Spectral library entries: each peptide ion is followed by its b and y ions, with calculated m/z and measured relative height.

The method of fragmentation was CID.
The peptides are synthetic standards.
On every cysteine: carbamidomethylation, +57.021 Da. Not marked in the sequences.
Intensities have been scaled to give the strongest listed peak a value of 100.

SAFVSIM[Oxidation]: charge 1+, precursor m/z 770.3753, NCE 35
m=279.1373;h=32 y2
m=306.1448;h=13 b3
m=366.1693;h=100 y3
m=405.2133;h=29 b4
m=465.2378;h=58 y4
m=492.2453;h=37 b5
m=605.3293;h=100 b6
m=612.3062;h=61 y5

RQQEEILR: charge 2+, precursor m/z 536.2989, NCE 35
m=175.1190;h=48 y1
m=271.6377;h=18 b4²⁺
m=285.1670;h=7 b2
m=288.2030;h=8 y2
m=336.1590;h=3 b5²⁺
m=392.7010;h=2 b6²⁺
m=401.2871;h=80 y3
m=413.2256;h=10 b3
m=449.2431;h=12 b7²⁺
m=530.3297;h=49 y4
m=542.2681;h=21 b4
m=659.3723;h=9 y5
m=671.3107;h=100 b5
m=784.3948;h=67 b6
m=787.4308;h=23 y6
m=897.4789;h=95 b7
m=915.4894;h=41 y7

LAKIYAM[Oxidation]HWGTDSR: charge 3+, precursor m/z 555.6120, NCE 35
m=175.1190;h=3 y1
m=185.1284;h=4 b2
m=213.6574;h=4 b4²⁺
m=262.1510;h=46 y2
m=268.1272;h=3 y5²⁺
m=295.1891;h=1 b5²⁺
m=313.2234;h=3 b3
m=361.1668;h=2 y6²⁺
m=377.1779;h=1 y3
m=426.3075;h=14 b4
m=429.6963;h=4 y7²⁺
m=472.7548;h=12 b8²⁺
m=478.2256;h=2 y4
m=503.2140;h=5 y8²⁺
m=535.2471;h=28 y5
m=538.7325;h=13 y9²⁺
m=565.7944;h=5 b9²⁺
m=589.3708;h=3 b5
m=594.3051;h=2 b10²⁺
m=620.2642;h=35 y10²⁺
m=644.8290;h=9 b11²⁺
m=660.4079;h=2 b6
m=676.8062;h=31 y11²⁺
m=702.3425;h=100 b12²⁺
m=721.3264;h=12 y6
m=740.8537;h=17 y12²⁺
m=776.3723;h=6 y13²⁺
m=807.4433;h=2 b7
m=858.3853;h=2 y7
m=944.5023;h=4 b8

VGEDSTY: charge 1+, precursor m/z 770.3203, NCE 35
m=283.1288;h=11 y2
m=286.1397;h=16 b3
m=370.1609;h=5 y3
m=401.1667;h=72 b4
m=485.1878;h=5 y4
m=488.1987;h=57 b5
m=589.2464;h=100 b6
m=614.2304;h=12 y5
m=671.2519;h=9 y6

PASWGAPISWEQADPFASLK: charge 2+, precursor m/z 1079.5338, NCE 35
m=347.2289;h=2 y3
m=418.2660;h=2 y4
m=442.2085;h=2 b4
m=499.2299;h=2 b5
m=553.2798;h=3 y10²⁺
m=570.2671;h=14 b6
m=662.3872;h=65 y6
m=667.3198;h=2 b7
m=777.4141;h=12 y7
m=780.4039;h=12 b8
m=794.9039;h=12 y14²⁺
m=830.4225;h=3 y15²⁺
m=848.4512;h=9 y8
m=858.9332;h=2 y16²⁺
m=867.4359;h=5 b9
m=951.9729;h=9 y17²⁺
m=976.5098;h=10 y9
m=995.4889;h=6 y18²⁺
m=1053.5153;h=7 b10
m=1105.5524;h=17 y10
m=1182.5579;h=6 b11
m=1291.6317;h=15 y11
m=1310.6165;h=4 b12
m=1378.6637;h=36 y12
m=1381.6536;h=7 b13
m=1491.7478;h=3 y13
m=1496.6804;h=53 b14
m=1588.8005;h=100 y14
m=1659.8376;h=7 y15
m=1716.8591;h=15 y16
m=1740.8016;h=1 b16
m=1811.8387;h=4 b17
m=1898.8708;h=2 b18
m=1902.9385;h=2 y17

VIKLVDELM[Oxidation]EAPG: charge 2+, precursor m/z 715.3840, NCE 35
m=244.1292;h=2 y3
m=341.2547;h=2 b3
m=454.3388;h=2 b4
m=520.2072;h=5 y5
m=529.3018;h=2 b9²⁺
m=553.4072;h=12 b5
m=593.8231;h=8 b10²⁺
m=609.3077;h=2 y11²⁺
m=629.3416;h=15 b11²⁺
m=633.2913;h=5 y6
m=665.8498;h=3 y12²⁺
m=668.4341;h=12 b6
m=677.8680;h=21 b12²⁺
m=762.3339;h=2 y7
m=797.4767;h=5 b7
m=877.3608;h=6 y8
m=910.5608;h=11 b8
m=976.4292;h=1 y9
m=1057.5962;h=4 b9
m=1089.5133;h=3 y10
m=1186.6388;h=5 b10
m=1217.6083;h=1 y11
m=1257.6759;h=100 b11

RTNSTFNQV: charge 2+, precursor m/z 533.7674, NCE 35
m=246.1448;h=5 y2
m=360.1878;h=7 y3
m=372.1990;h=4 b3
m=411.1987;h=6 b7²⁺
m=459.2310;h=8 b4
m=475.2279;h=100 b8²⁺
m=507.2562;h=12 y4
m=560.2787;h=9 b5
m=608.3038;h=3 y5
m=695.3359;h=2 y6
m=707.3471;h=17 b6
m=821.3900;h=13 b7
m=949.4486;h=7 b8

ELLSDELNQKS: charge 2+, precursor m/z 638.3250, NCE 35
m=234.1448;h=14 y2
m=243.1339;h=21 b2
m=356.2180;h=14 b3
m=362.2034;h=14 y3
m=417.2036;h=2 y7²⁺
m=443.2500;h=7 b4
m=460.7196;h=9 y8²⁺
m=476.2463;h=70 y4
m=517.2617;h=35 y9²⁺
m=558.2770;h=17 b5
m=573.8037;h=7 y10²⁺
m=585.8037;h=43 b10²⁺
m=589.3304;h=29 y5
m=687.3196;h=15 b6
m=718.3730;h=26 y6
m=800.4036;h=31 b7
m=833.4000;h=46 y7
m=914.4465;h=11 b8
m=920.4319;h=100 y8
m=1033.5160;h=48 y9
m=1042.5051;h=35 b9

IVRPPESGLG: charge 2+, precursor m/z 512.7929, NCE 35
m=213.1598;h=2 b2
m=369.2609;h=2 b3
m=406.7167;h=100 y8²⁺
m=475.2769;h=8 b9²⁺
m=656.3250;h=2 y7
m=812.4261;h=8 y8

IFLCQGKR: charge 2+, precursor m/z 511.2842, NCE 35
m=175.1190;h=32 y1
m=244.6506;h=2 y4²⁺
m=261.1598;h=38 b2
m=303.2139;h=2 y2
m=324.6660;h=8 y5²⁺
m=360.2354;h=12 y3
m=374.2438;h=5 b3
m=381.2080;h=77 y6²⁺
m=454.7422;h=92 y7²⁺
m=488.2939;h=27 y4
m=648.3246;h=55 y5
m=662.3331;h=2 b5
m=719.3545;h=2 b6
m=761.4087;h=100 y6
m=847.4495;h=40 b7
m=908.4771;h=8 y7

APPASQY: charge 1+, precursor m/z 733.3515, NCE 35
m=266.1499;h=13 b3
m=310.1397;h=2 y2
m=337.1870;h=19 b4
m=397.1718;h=6 y3
m=424.2191;h=25 b5
m=552.2776;h=86 b6
m=565.2617;h=100 y5
m=662.3144;h=39 y6

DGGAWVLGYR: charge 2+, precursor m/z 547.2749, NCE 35
m=173.0557;h=5 b2
m=175.1190;h=6 y1
m=230.0771;h=25 b3
m=301.1143;h=39 b4
m=338.1823;h=13 y2
m=395.2037;h=78 y3
m=397.2214;h=5 y6²⁺
m=432.7400;h=3 y7²⁺
m=461.2507;h=6 y8²⁺
m=487.1936;h=51 b5
m=489.7614;h=5 y9²⁺
m=508.2878;h=82 y4
m=586.2620;h=53 b6
m=607.3562;h=85 y5
m=699.3461;h=53 b7
m=756.3675;h=12 b8
m=793.4355;h=100 y6
m=864.4727;h=8 y7
m=919.4308;h=14 b9
m=921.4941;h=5 y8

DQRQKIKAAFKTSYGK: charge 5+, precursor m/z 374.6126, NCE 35
m=147.1128;h=7 y1
m=184.1024;h=2 y3²⁺
m=204.1343;h=14 y2
m=227.6185;h=7 y4²⁺
m=228.4623;h=3 y6³⁺
m=244.0928;h=7 b2
m=257.1487;h=3 b6³⁺
m=277.4851;h=3 y7³⁺
m=278.1423;h=5 y5²⁺
m=299.8470;h=8 b7³⁺
m=301.1641;h=3 y8³⁺
m=323.5261;h=14 b8³⁺
m=324.8431;h=12 y9³⁺
m=328.6774;h=3 b5²⁺
m=342.1898;h=5 y6²⁺
m=347.2051;h=10 b9³⁺
m=367.1976;h=80 y3
m=385.2194;h=5 b6²⁺
m=396.2279;h=5 b10³⁺
m=400.1939;h=2 b3
m=405.2362;h=20 y11³⁺
m=415.7240;h=51 y7²⁺
m=438.9262;h=100 b11³⁺
m=447.9345;h=10 y12³⁺
m=449.2669;h=36 b7²⁺
m=451.2425;h=34 y8²⁺
m=454.2296;h=25 y4
m=472.6088;h=27 b12³⁺
m=484.7854;h=8 b8²⁺
m=486.7611;h=19 y9²⁺
m=490.6207;h=3 y13³⁺
m=501.6194;h=3 b13³⁺
m=520.3040;h=3 b9²⁺
m=528.2525;h=7 b4
m=550.8086;h=5 y10²⁺
m=555.2773;h=12 y5
m=555.9739;h=10 b14³⁺
m=585.3406;h=3 y15³⁺
m=593.8382;h=19 b10²⁺
m=607.3506;h=2 y11²⁺
m=656.3475;h=2 b5
m=683.3723;h=3 y6
m=769.4315;h=3 b6

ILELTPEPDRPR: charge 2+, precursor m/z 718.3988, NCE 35
m=227.1754;h=14 b2
m=272.1717;h=27 y2
m=356.2180;h=20 b3
m=385.2012;h=1 y6²⁺
m=428.2728;h=100 y3
m=433.7276;h=22 y7²⁺
m=469.3021;h=8 b4
m=484.2514;h=15 y8²⁺
m=540.7935;h=57 y9²⁺
m=543.2997;h=4 y4
m=570.3497;h=22 b5
m=582.8166;h=2 b10²⁺
m=605.3148;h=17 y10²⁺
m=631.3430;h=2 b11²⁺
m=640.3525;h=73 y5
m=661.8568;h=14 y11²⁺
m=667.4025;h=5 b6
m=769.3951;h=3 y6
m=796.4451;h=9 b7
m=866.4479;h=63 y7
m=967.4955;h=14 y8
m=1008.5248;h=18 b9
m=1080.5796;h=4 y9
m=1164.6259;h=19 b10
m=1209.6222;h=3 y10
m=1261.6787;h=4 b11